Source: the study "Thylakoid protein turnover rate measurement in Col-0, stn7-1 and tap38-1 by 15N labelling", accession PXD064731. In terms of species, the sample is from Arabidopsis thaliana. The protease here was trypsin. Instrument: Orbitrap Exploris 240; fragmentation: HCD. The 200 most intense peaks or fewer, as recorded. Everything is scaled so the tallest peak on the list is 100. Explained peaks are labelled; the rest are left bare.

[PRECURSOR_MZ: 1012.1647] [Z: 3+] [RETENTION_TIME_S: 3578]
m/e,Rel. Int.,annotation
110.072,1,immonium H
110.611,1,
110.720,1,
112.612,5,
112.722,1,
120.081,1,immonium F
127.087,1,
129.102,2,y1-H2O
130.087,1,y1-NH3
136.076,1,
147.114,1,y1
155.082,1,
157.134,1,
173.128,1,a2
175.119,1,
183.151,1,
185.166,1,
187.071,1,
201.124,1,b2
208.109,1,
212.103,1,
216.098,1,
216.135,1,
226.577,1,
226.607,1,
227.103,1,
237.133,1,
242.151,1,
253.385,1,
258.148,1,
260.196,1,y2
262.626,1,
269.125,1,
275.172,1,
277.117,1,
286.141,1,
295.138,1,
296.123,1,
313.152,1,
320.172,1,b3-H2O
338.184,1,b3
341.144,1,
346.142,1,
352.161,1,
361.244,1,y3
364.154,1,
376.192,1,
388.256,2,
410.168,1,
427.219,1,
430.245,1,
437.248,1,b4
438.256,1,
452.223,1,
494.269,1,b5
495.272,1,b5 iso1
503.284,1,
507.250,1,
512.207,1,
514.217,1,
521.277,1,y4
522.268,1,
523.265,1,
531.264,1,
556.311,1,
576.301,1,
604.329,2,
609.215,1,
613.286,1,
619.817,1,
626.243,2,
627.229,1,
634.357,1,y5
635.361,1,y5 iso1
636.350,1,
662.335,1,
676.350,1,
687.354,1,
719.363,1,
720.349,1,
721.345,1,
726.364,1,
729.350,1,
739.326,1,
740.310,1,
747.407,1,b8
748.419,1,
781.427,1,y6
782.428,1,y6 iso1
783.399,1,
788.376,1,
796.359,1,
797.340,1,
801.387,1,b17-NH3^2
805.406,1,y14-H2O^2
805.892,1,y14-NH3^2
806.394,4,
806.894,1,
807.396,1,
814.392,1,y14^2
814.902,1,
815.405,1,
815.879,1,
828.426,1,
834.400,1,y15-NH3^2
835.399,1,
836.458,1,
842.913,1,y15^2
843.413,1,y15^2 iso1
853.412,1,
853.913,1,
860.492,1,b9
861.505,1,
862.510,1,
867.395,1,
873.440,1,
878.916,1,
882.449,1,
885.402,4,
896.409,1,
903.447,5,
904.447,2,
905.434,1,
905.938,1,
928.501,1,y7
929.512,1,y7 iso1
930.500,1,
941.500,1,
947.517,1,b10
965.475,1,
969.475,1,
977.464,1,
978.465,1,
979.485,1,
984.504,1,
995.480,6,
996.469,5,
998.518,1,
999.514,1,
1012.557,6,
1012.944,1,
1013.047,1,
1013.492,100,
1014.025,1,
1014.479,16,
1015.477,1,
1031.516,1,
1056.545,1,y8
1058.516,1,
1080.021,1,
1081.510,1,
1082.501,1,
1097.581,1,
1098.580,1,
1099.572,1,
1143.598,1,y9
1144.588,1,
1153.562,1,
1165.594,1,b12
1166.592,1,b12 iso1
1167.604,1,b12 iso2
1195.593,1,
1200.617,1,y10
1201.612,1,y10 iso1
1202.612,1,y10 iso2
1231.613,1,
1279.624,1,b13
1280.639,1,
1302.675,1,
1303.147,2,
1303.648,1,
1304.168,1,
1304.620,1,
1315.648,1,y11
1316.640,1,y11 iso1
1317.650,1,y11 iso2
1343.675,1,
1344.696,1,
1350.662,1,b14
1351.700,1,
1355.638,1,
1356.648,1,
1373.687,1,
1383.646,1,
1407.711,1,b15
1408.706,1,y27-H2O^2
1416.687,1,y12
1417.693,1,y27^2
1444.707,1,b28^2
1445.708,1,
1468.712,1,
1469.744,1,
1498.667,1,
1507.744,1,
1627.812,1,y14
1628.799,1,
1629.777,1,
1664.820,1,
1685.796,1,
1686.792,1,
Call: LSHVGPGVLSM[+15.9949]ANAGPNTN[+0.9840]GSQFFIC[+57.0215]TIK
Certainty: high, 90%
Other candidates: LSHVGPGVLSM[+15.9949]ANAGPNTNGSQ[+0.9840]FFIC[+57.0215]TIK [very low, 5%]
These differ only in where the modification sits.
Mods: oxidation on M11, deamidation on N19 and carbamidomethylation on C26; Calculated monoisotopic mass: 3033.4688 Da; Mass error: +1.1 ppm; Matched intensity: 12%; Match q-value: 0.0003; Source protein: Photosynthetic NDH subunit of lumenal location 5, chloroplastic (PNSL5, Q9ASS6); Protein positions: 179-207